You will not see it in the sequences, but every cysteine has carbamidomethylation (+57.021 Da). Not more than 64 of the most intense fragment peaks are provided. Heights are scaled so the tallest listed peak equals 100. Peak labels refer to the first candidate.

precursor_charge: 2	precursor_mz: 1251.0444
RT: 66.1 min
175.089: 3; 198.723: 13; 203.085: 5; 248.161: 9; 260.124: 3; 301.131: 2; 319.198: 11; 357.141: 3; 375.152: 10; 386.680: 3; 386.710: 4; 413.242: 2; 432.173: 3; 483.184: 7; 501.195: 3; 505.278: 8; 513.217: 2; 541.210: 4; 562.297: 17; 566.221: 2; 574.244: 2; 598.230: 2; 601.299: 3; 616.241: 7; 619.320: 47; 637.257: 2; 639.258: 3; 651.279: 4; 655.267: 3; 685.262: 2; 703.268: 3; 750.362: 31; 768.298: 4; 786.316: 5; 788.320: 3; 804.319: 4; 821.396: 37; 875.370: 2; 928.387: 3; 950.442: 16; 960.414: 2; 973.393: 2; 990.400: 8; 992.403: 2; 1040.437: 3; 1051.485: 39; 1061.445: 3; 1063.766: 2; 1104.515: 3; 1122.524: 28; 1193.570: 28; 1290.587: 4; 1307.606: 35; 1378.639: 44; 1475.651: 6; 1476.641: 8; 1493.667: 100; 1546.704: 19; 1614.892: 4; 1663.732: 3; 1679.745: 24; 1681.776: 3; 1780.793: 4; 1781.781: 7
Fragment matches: y2 at 248.161, y3 at 319.198, y4 at 505.278, y5 at 562.297, y6 at 619.320, y7 at 750.362, y8 at 821.396, y9 at 950.442, y10 at 1051.485, y11 at 1122.524, y12 at 1193.570, y13 at 1307.606, y14 at 1378.639, y15 at 1493.667, y16 at 1679.745, y17 at 1780.793, b2 at 203.085, y11-H2O at 1104.515, y13-NH3 at 1290.587, y15-H2O at 1475.651, y15-NH3 at 1476.641, b7-H2O at 616.241, b8-H2O at 703.268, b9-H2O at 804.319, b10-H2O at 990.400, a2 at 175.089, TGT internal at 260.124, GGW internal at 301.131, TGTD internal at 375.152, MGGW internal at 432.173, y17 iso1 at 1781.781
Peptide matches:
  AMTGTDGSTWN[+0.9840]ANAATEAMGGWATK, probability 0.98
PTMs: deamidation on N11 | Calculated mass: 2500.0635 Da | Error: +4.3 ppm | Intensity explained: 81% | Bond coverage: 17 of 24 | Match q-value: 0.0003

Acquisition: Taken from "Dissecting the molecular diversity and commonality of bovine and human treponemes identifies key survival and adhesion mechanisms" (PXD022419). Sample details: organism: Treponema phagedenis; material: cell pellet. Proteolytic enzyme: trypsin. The instrument in this experiment was Q Exactive.